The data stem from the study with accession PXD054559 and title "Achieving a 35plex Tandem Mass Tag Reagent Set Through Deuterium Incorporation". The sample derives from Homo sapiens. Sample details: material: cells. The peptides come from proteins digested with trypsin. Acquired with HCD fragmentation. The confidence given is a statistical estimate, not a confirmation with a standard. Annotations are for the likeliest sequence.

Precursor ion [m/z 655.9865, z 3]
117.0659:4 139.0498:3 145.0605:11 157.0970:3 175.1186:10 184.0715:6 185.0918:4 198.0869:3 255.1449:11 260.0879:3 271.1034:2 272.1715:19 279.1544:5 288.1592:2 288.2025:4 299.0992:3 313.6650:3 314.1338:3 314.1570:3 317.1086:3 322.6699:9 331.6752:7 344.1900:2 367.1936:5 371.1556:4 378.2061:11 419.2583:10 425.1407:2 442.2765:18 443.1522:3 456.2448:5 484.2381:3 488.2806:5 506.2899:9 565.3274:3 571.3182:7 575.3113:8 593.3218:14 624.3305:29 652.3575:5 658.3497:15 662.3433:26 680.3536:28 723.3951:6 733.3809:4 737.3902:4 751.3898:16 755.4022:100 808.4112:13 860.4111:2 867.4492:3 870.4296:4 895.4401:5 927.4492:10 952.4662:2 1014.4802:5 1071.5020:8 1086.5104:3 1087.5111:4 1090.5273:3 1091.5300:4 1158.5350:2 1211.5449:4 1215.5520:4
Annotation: 175.1186 y1 +R, 272.1715 y2 +P, 442.2765 y4 +GL, 571.3182 y5 +E, 658.3497 y6 +S, 755.4022 y7 +P, 378.2061 y7(2+), 870.4296 y8 +D, 927.4492 y9 +G, 1014.4802 y10 +S, 1071.5020 y11 +G, 1158.5350 y12 +S, 1215.5520 y13 +G, 419.2583 b1 +(+304.21)-N, 506.2899 b2 +S, 593.3218 b3 +S, 680.3536 b4 +S, 751.3898 b5 +A, 808.4112 b6 +G, 895.4401 b7 +S, 952.4662 b8 +G, 1211.5449 b11 +SGD, 255.1449 y2-17, 737.3902 y7-18, 488.2806 b2-18, 575.3113 b3-18, 662.3433 b4-18, 733.3809 b5-18, 565.3274 a3, 652.3575 a4, 723.3951 a5, 867.4492 a7, 117.0659 GS-28 internal, 145.0605 GS internal, 157.0970 PS-28 internal, 185.0918 PS internal, 260.0879 SGD internal, 314.1338 PSE internal, 317.1086 GSGD internal, 371.1556 PSEG internal, 484.2381 PSEGL internal
Proposed sequence: (+304.21)-NSSSAGSGSGDPSEGLPR
Confidence: confident, 99%
Runners-up: none found
Mods: a TMTpro tag on the N-terminus | Molecular formula: C72[13C]7H129N23[15N]2O33 | Theoretical neutral mass: 1964.9360 Da | Precursor mass error: +0.8 ppm | Backbone bonds with an ion: 16 of 17 | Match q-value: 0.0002 | Protein match: DDB1- and CUL4-associated factor 11 (DCAF11, Q8TEB1) | Position in protein: 5-22 | Neutral mass: 1964.938 Da